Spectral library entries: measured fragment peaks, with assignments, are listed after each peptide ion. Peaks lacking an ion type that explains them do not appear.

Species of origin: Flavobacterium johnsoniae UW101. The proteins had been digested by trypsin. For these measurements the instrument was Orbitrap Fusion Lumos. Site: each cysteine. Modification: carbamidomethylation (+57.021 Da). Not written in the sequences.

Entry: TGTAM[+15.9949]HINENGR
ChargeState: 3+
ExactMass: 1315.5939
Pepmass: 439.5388
mass: [131.081, 158.092, 159.076, 232.140, 346.184, 420.210, 475.226, 497.247, 529.245, 572.240, 589.269, 702.354, 839.413]
height: [39.2, 12.5, 28.6, 9.9, 17.9, 38.8, 25.1, 26.9, 14.1, 14.6, 100.0, 64.7, 34.9]
label: ["a2", "y1-NH3", "b2", "y2", "y3", "y7^2", "y4", "y9-CH4SO^2", "y9^2", "y5-NH3", "y5", "y6", "y7"]
Estimated confidence: high